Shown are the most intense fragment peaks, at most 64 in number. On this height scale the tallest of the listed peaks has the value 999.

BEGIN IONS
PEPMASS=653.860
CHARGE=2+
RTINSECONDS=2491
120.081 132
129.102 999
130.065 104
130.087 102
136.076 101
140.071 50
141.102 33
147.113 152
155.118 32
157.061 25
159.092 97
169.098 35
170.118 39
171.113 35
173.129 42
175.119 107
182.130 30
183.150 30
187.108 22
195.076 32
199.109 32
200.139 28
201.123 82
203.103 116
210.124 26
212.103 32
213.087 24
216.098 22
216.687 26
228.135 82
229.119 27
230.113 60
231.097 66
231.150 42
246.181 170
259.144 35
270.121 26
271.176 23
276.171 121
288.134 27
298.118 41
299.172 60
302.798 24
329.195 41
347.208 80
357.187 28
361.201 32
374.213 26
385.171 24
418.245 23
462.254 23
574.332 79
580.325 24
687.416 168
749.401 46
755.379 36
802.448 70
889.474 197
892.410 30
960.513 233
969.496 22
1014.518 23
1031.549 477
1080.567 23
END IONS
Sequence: FKAASDITVQAR (prob. 99%)
Bonds covered: 9 of 11
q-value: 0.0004
Protein match: Alpha-1,2-mannosidase family protein, putative (AFUA_1G10790, Q4WT26)
Location: 266-277
Neutral mass: 1305.705 Da
Fragment matches:
120.08: imm F
175.12: y1
212.10: int. AAS-H2O
230.11: int. AAS
259.14: b2-NH3
271.18: int. KAA
276.17: b2
299.17: int. VQA
329.20: b3-H2O
347.21: b3
357.19: y3-NH3
374.21: y3
418.25: b4
574.33: y5
580.33: y11++
687.42: y6
802.45: y7
889.47: y8
960.51: y9
1014.52: y10-NH3
1031.55: y10

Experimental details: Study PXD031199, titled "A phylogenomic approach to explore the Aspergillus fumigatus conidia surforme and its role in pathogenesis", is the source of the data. The proteins underwent trypsin digestion. The data come from Q Exactive HF.